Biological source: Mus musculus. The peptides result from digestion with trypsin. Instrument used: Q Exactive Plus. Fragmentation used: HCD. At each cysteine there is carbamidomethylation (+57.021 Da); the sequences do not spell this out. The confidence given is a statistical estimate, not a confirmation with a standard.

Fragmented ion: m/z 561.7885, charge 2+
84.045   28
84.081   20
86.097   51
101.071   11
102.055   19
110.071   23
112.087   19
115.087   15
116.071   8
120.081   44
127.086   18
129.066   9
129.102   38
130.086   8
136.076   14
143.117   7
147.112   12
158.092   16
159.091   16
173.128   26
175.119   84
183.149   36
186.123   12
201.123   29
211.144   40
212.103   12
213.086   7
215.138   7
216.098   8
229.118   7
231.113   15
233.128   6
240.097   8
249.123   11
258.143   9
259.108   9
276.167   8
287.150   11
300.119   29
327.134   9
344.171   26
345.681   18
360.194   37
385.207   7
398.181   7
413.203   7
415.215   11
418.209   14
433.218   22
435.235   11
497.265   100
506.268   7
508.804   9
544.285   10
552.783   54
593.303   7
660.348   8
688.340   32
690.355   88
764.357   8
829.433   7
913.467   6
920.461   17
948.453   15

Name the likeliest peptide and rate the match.
EFRPSAPYR
Assignment confidence: 99%

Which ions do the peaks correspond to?
84.05,immonium E-18
102.06,a1
112.09,immonium R-17
120.08,immonium F
136.08,immonium Y
158.09,y1-17
175.12,y1
249.12,a2
259.11,b2-18
345.68,y6^2
418.21,y3-17
433.22,b3
435.24,y3
497.27,y8^2
506.27,y4
552.78,p-18^2
593.30,y5
660.35,a6
688.34,b6
690.36,y6
829.43,y7-17
920.46,a8
948.45,b8

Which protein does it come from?
4-aminobutyrate aminotransferase, mitochondrial (Abat, P61922), residues 369 to 377.

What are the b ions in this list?
b3, b6 and b8.